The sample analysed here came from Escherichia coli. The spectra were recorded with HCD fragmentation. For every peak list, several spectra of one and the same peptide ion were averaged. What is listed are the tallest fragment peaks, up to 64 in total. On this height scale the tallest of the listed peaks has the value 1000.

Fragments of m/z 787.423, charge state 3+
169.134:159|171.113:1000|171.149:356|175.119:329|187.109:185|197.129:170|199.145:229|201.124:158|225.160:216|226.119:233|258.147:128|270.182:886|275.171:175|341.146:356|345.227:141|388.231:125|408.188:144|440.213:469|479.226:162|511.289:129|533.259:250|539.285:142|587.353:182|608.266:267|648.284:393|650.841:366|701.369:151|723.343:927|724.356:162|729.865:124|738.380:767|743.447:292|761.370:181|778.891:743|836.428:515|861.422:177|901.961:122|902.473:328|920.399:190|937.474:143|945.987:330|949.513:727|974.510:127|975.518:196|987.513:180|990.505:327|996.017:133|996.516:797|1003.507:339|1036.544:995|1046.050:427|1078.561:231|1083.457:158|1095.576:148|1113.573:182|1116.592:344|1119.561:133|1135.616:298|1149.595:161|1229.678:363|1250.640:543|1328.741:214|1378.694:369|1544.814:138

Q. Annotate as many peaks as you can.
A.
b2 171.113
y2-NH3 258.147
b3 270.182
y2 275.171
y4 533.259
y5 648.284
y6 761.370
y16^2+ 902.473
y17-NH3^2+ 937.474
y17^2+ 945.987
y18-H2O^2+ 987.513
y18^2+ 996.516
y8 1003.507
y19^2+ 1046.050
y20^2+ 1095.576
b12-H2O 1113.573
y9 1116.592
y10 1229.678
y11 1328.741
y13 1544.814

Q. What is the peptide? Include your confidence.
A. AVVVTSGTTSEVLLNKLN[Deamidated]EEQK
ID confidence: confident, 98%